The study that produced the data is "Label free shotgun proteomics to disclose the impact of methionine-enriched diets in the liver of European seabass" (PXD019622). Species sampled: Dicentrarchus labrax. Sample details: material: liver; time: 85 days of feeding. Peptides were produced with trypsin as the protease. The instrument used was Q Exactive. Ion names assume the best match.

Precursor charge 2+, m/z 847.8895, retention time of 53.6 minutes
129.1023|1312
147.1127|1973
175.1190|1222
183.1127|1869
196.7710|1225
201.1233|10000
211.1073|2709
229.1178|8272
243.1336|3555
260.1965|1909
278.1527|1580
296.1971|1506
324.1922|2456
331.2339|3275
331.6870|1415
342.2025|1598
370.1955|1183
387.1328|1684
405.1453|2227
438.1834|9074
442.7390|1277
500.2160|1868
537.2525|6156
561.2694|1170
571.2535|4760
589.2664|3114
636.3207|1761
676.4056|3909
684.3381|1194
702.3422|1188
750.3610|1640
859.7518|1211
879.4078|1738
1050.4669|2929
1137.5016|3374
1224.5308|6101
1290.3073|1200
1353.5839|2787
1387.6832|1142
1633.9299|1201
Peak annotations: y1 (147.1127), y2 (278.1527), y3 (438.1834), y4 (537.2525), y5 (636.3207), y6 (750.3610), y7 (879.4078), y9 (1050.4669), y10 (1137.5016), y11 (1224.5308), y12 (1353.5839), b2 (229.1178), b3 (342.2025), y1-H2O (129.1023), b2-H2O (211.1073), b3-H2O (324.1922), a2 (201.1233), internal-IE (243.1336)
Peptide: EVIESSGNENVVC(cam)MK, 99%
PTMs: carbamidomethylation on C13
Share of listed intensity explained: 63%
Bond coverage: 12 of 14
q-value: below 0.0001
From protein: Retinol dehydrogenase 12 (RDH12, E6ZJA7)
Protein positions: 64-78
Taxon: Dicentrarchus labrax
Observed mass: 1693.764 Da
Residues whose order the peaks leave open: E1-V2, G7-N8